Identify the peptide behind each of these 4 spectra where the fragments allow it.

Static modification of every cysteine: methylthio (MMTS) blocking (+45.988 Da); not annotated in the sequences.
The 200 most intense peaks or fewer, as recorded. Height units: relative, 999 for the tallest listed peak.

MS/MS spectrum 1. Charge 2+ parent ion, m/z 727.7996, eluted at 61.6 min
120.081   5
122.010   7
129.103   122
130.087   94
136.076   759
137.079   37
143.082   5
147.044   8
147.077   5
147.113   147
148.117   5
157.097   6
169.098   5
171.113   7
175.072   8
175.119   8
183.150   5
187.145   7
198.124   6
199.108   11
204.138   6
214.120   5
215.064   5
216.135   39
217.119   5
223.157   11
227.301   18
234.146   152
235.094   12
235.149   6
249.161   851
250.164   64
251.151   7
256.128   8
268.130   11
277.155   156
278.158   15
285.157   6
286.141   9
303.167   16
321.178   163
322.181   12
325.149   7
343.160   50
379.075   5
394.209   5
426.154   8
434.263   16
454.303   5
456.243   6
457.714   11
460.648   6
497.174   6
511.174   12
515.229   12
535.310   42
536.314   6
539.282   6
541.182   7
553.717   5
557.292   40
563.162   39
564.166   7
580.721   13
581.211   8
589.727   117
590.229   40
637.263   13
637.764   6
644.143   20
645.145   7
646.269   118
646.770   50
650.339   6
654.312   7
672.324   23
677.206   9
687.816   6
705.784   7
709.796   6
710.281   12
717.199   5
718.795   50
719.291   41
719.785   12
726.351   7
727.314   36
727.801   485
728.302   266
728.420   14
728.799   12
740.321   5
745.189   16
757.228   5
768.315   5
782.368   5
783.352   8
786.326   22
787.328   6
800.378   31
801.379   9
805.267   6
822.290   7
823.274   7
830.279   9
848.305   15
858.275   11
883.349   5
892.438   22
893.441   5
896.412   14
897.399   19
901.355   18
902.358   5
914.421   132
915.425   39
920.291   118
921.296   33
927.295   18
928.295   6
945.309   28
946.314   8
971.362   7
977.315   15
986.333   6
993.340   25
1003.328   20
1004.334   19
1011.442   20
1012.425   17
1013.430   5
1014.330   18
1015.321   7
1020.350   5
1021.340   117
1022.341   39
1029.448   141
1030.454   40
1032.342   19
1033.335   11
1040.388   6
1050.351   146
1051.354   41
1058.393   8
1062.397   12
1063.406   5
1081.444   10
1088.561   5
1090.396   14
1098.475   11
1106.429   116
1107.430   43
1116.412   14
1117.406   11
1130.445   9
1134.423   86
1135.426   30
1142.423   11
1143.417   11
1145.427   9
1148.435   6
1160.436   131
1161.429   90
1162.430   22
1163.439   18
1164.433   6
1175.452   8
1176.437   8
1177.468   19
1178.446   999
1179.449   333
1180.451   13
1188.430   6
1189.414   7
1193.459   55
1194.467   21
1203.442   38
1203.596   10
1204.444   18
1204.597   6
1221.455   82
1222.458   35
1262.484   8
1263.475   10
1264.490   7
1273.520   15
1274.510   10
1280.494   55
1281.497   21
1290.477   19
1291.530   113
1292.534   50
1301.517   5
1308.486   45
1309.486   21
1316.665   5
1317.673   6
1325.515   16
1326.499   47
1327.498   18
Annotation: none
Rank 1: none found
Neutral mass: 1453.585 Da

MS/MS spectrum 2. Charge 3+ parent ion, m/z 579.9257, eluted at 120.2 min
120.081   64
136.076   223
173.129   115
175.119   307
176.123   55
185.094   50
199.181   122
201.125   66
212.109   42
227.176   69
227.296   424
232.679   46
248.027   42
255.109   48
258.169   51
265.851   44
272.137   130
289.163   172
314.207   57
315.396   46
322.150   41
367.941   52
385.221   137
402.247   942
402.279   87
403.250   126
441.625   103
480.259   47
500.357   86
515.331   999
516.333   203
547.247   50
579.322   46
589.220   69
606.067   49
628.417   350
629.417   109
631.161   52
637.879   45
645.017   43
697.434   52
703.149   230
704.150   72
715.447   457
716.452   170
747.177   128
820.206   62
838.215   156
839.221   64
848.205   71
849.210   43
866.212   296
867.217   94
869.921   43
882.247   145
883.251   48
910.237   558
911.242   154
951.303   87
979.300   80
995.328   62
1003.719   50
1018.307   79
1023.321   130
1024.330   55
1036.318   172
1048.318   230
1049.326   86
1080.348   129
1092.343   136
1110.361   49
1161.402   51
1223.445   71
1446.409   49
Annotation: 175.119 [y1]; 289.163 [y2]; 402.247 [y3]; 515.331 [y4]; 258.169 [y4 2+]; 628.417 [y5]; 715.447 [y6]; 747.177 [b6]; 910.237 [b7]; 1023.321 [b8]; 1110.361 [b9]; 1223.445 [b10]; 272.137 [y2-NH3]; 385.221 [y3-NH3]; 697.434 [y6-H2O]; 1092.343 [b9-H2O]; 882.247 [a7]; 995.328 [a8]; 173.129 [int LS-CO]; 199.181 [int LI-CO]; 201.125 [int LS]; 227.176 [int LI]; 314.207 [int LSL]; 136.076 [imm Y]; 176.123 [y1 iso1]; 403.250 [y3 iso1]; 516.333 [y4 iso1]; 629.417 [y5 iso1]; 716.452 [y6 iso1]; 883.251 [a7 iso1]; 911.242 [b7 iso1]; 1024.330 [b8 iso1]
Rank 1: MPCTEDYLSLILNR + an aluminium ion in place of three protons (+23.958 Da) (site open), 90%
Species: Bos taurus
Neutral mass: 1736.755 Da

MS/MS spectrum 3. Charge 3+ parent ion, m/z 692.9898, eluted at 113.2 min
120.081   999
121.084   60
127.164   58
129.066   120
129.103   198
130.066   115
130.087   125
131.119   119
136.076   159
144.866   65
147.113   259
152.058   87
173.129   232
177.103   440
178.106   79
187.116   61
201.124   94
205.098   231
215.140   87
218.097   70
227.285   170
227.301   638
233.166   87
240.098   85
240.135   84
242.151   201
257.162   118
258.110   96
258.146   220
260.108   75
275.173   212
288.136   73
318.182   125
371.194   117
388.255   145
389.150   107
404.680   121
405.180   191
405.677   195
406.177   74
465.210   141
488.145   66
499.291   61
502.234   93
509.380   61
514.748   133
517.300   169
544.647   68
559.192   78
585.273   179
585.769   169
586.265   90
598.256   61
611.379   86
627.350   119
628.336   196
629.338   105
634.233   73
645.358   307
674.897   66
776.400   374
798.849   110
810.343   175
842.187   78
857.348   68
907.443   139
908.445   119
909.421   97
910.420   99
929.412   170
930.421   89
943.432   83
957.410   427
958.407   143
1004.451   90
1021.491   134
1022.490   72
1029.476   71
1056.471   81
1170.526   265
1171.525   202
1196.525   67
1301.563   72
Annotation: 147.113 [y1]; 275.173 [y2]; 388.255 [y3]; 517.300 [y4]; 645.358 [y5]; 776.400 [y6]; 907.443 [y7]; 1021.491 [y8]; 205.098 [b2]; 318.182 [b3]; 810.343 [b7]; 957.410 [b8]; 1056.471 [b9]; 1170.526 [b10]; 1301.563 [b11]; 129.103 [y1-H2O]; 130.087 [y1-NH3]; 257.162 [y2-H2O]; 258.146 [y2-NH3]; 499.291 [y4-H2O]; 627.350 [y5-H2O]; 628.336 [y5-NH3]; 1004.451 [y8-NH3]; 177.103 [a2]; 929.412 [a8]; 240.098 [int QE-H2O]; 242.151 [int LQ]; 258.110 [int QE]; 260.108 [int MQ]; 371.194 [int QEI]; 389.150 [int MQE]; 502.234 [int MQEI]; 120.081 [imm F]; 121.084 [imm F iso1]; 178.106 [a2 iso1]; 629.338 [y5-NH3 iso1]; 908.445 [y7 iso1]; 930.421 [a8 iso1]; 958.407 [b8 iso1]; 1022.490 [y8 iso1]; 1171.525 [b10 iso1]
Rank 1: GFLQQPDFVNMMQEIQK, carrying an aluminium ion in place of three protons (+23.958 Da) at an undetermined site, 90%
Neutral mass: 2075.948 Da

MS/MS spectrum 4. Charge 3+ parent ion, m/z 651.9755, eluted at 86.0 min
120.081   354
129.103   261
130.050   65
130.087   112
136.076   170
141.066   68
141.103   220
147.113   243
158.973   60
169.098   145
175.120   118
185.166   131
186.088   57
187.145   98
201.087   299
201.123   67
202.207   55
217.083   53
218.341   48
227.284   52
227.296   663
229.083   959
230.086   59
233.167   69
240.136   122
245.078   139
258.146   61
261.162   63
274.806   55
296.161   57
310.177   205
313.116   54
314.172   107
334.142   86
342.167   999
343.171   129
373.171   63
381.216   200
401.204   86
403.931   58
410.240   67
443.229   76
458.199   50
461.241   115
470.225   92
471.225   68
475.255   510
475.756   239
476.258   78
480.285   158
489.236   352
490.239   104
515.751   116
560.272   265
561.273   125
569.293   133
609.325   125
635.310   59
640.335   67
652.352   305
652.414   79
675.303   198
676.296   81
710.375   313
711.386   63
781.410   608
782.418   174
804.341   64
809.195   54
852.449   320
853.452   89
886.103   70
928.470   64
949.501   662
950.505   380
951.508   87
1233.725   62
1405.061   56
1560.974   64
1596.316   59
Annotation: 147.113 [y1]; 310.177 [y2]; 381.216 [y3]; 480.285 [y4]; 609.325 [y5]; 710.375 [y6]; 781.410 [y7]; 852.449 [y8]; 949.501 [y9]; 475.255 [y9 2+]; 229.083 [b2]; 342.167 [b3]; 489.236 [b4]; 560.272 [b5]; 675.303 [b6]; 804.341 [b7]; 129.103 [y1-H2O]; 130.087 [y1-NH3]; 296.161 [y5-H2O 2+]; 201.087 [a2]; 314.172 [a3]; 461.241 [a4]; 141.103 [int PA-CO]; 169.098 [int PA]; 217.083 [int ES]; 233.167 [int LF-CO]; 240.136 [int PAA]; 245.078 [int DE]; 261.162 [int LF]; 334.142 [int FAD]; 373.171 [int AATE]; 401.204 [int ATEV]; 470.225 [int PAATE]; 569.293 [int PAATEV]; 120.081 [imm F]; 136.076 [imm Y]; 230.086 [b2 iso1]; 343.171 [b3 iso1]; 475.756 [y9 2+ iso1]; 476.258 [y9 2+ iso2]; 490.239 [b4 iso1]; 561.273 [b5 iso1]; 782.418 [y7 iso1]; 853.452 [y8 iso1]; 950.505 [y9 iso1]; 951.508 [y9 iso2]
Rank 1: (+26)-SDLFADESNPAATEVAYK, 90%
Mods: an acetaldehyde adduct on the N-terminus
Monoisotopic mass: 1952.9004 Da
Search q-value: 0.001
Neutral mass: 1952.905 Da

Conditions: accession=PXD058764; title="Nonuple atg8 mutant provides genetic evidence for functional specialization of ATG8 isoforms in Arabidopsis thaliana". Sample: Arabidopsis thaliana. Conditions of this sample: strain: Col-0; material: seedlings, 7-day-old; extract: streptavidin pull-down of biotinylated proteins, on-bead trypsin digest. Cleaved with trypsin. Instrument: Orbitrap Exploris 480, HCD.